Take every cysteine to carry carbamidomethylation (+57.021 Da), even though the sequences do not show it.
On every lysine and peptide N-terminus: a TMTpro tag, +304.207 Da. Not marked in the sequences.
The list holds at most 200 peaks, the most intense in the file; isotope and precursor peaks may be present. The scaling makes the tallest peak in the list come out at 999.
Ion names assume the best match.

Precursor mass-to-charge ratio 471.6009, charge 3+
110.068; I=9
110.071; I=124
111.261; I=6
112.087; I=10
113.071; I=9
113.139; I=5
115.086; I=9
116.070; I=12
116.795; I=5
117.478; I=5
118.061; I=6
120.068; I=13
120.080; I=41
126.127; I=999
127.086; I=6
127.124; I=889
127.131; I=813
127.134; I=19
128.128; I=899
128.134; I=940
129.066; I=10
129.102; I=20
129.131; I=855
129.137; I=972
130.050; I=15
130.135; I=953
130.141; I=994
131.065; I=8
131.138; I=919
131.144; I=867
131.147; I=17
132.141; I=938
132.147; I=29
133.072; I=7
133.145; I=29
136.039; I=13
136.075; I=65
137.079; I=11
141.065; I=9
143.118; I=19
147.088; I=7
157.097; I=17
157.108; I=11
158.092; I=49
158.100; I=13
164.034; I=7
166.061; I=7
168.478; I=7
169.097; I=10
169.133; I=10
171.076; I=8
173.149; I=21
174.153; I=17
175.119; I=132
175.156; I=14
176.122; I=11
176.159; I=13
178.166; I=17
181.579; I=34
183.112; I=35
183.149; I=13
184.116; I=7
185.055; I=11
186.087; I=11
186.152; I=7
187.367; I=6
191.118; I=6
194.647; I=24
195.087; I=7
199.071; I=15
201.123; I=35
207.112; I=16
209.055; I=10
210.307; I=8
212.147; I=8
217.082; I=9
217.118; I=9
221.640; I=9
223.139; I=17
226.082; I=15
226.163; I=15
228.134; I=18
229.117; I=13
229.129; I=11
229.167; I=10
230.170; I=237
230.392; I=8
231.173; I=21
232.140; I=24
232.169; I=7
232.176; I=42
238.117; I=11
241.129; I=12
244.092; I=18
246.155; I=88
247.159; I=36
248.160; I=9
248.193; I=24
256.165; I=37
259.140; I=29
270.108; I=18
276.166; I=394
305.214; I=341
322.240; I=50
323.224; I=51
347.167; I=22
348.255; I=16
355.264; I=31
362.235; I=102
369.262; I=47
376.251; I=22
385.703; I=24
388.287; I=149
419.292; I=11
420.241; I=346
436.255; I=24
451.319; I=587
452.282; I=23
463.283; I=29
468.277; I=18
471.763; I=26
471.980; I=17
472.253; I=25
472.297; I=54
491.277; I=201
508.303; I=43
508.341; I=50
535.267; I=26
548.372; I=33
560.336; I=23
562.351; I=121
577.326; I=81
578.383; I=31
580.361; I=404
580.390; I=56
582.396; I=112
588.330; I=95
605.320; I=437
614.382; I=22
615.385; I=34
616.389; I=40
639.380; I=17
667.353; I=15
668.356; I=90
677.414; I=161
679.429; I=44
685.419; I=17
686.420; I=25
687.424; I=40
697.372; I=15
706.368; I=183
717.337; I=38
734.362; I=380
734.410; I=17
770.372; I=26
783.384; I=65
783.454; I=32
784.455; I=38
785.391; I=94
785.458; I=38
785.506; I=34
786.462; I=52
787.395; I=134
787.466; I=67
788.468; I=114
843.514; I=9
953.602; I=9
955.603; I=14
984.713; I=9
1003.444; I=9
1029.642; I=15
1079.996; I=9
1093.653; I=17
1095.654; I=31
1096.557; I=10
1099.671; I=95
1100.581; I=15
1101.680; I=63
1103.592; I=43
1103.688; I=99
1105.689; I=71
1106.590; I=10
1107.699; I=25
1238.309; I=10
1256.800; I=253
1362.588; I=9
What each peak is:
ion	m/z
reporter	126.127
reporter	127.124
reporter	127.131
reporter	127.134
reporter	128.128
reporter	128.134
reporter	129.131
reporter	129.137
reporter	130.135
reporter	130.141
reporter	131.138
reporter	131.144
reporter	131.147
reporter	132.141
reporter	132.147
reporter	133.145
y1^2+	226.163
cleaved tag	305.214
b1	420.241
y1	451.319
a2	463.283
b2	491.277
y2-18	562.351
a3	577.326
y2	580.361
b3	605.320
y3	679.429
a4	706.368
b4-17	717.337
b4	734.362
First choice: DANEVEK
How sure: 95%
Other possibilities: none close
Formula: C48[13C]14H103N11[15N]4O21
Explained intensity: 73%
Backbone bonds with an ion: 6 of 6
Species: Mus musculus
Observed mass: 1411.781 Da
Order not shown by the fragments: none

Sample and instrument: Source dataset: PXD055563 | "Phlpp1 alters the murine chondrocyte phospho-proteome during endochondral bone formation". Species of origin: Mus musculus. Recorded for this sample: material: chondrocytes; extract: total protein (unenriched); fraction: 02. Protein cleavage by trypsin. Data acquired on Orbitrap Fusion Lumos.